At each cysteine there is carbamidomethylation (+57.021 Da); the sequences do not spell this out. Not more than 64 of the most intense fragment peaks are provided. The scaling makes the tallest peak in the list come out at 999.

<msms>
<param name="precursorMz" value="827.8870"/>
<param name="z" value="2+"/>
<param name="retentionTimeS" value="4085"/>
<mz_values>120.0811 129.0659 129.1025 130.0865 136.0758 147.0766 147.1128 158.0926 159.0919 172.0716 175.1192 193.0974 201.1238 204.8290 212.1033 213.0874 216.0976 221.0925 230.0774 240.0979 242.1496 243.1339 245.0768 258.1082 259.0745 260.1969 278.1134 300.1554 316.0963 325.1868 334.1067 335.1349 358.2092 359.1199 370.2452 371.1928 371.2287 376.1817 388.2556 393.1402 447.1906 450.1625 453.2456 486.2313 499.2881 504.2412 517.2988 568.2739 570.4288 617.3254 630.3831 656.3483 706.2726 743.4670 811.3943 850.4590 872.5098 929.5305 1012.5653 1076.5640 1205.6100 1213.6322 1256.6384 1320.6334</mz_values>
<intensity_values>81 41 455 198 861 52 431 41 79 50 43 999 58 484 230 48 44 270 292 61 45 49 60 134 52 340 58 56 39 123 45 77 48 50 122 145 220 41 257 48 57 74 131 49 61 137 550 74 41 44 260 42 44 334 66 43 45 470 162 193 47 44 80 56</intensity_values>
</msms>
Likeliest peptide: GYNDEM[Oxidation]GELIEQLK
Posterior probability: 0.99
Precursor mass error: +2.3 ppm; Matched intensity: 78%; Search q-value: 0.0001; Precursor neutral mass: 1653.759 Da
Peak assignments:
129.1025  y1-H2O
130.0865  y1-NH3
136.0758  imm Y
147.1128  y1
193.0974  a2
221.0925  b2
230.0774  internal-ND
240.0979  internal-EQ-H2O
242.1496  internal-QL
243.1339  internal-EL
245.0768  internal-DE
258.1082  internal-EQ
260.1969  y2
278.1134  internal-YN
300.1554  internal-GEL
316.0963  internal-EM[Oxidation]G-H2O
334.1067  internal-EM[Oxidation]G
335.1349  b3
359.1199  internal-NDE
370.2452  y3-H2O
371.1928  internal-IEQ
371.2287  y3-NH3
388.2556  y3
393.1402  internal-YND
447.1906  internal-M[Oxidation]GEL
450.1625  b4
499.2881  y4-H2O
517.2988  y4
630.3831  y5
743.4670  y6
872.5098  y7
929.5305  y8
1012.5653  y9-CH4SO
1076.5640  y9
1205.6100  y10
1256.6384  y11-CH4SO
1320.6334  y11

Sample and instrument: Proteolytic enzyme: trypsin. Instrument for these spectra: Q Exactive.